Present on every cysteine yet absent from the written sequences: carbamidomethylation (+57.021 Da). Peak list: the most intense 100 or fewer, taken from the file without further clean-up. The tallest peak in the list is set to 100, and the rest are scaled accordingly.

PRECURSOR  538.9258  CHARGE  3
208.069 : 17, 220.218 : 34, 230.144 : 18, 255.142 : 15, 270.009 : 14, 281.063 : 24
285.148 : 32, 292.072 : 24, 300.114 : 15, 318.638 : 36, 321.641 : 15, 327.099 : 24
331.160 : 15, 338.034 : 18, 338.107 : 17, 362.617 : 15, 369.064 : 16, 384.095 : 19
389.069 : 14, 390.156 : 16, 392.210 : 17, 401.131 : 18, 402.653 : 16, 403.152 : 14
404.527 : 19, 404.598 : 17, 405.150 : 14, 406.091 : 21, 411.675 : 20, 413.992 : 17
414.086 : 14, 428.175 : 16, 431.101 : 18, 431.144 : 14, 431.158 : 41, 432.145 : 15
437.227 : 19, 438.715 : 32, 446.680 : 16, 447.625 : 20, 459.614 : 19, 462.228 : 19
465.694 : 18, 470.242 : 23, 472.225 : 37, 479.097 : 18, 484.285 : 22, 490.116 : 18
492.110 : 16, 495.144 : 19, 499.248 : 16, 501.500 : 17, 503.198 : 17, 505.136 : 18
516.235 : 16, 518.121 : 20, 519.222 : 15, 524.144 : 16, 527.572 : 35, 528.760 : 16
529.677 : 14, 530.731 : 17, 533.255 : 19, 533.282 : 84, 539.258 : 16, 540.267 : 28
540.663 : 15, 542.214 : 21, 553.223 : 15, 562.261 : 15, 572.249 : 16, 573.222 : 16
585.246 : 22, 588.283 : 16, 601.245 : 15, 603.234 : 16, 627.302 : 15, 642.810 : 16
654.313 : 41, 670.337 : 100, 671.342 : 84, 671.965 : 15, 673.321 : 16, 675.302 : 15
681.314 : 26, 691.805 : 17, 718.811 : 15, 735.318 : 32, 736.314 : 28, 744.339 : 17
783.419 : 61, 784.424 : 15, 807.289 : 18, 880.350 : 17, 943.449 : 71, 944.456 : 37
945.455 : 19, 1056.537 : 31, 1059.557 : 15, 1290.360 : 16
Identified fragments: 255.142 y2-NH3 | 331.160 b3 | 392.210 y6^2 | 428.175 b4-NH3 | 472.225 y7^2 | 528.760 y8^2 | 533.255 parent-NH3^3 | 533.282 y4 | 542.214 b5-NH3 | 642.810 y10^2 | 654.313 b6-H2O | 670.337 y5 | 671.342 y5 iso1 | 735.318 y12-NH3^2 | 783.419 y6 | 784.424 y6 iso1 | 943.449 y7 | 944.456 y7 iso1 | 945.455 y7 iso2 | 1056.537 y8
Match: KDSNNLCLHFNPR
Conf.: 0.99
Calculated monoisotopic mass: 1613.7733 Da; Share of listed intensity explained: 33%; Cleavages seen: 6 of 12; Order taken from the database: K1-S3, F10-R13

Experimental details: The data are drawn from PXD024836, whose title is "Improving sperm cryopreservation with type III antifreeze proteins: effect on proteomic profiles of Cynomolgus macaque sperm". The sample: organism: Macaca fascicularis; material: sperm. For digestion, trypsin was used. Source instrument: timsTOF Pro.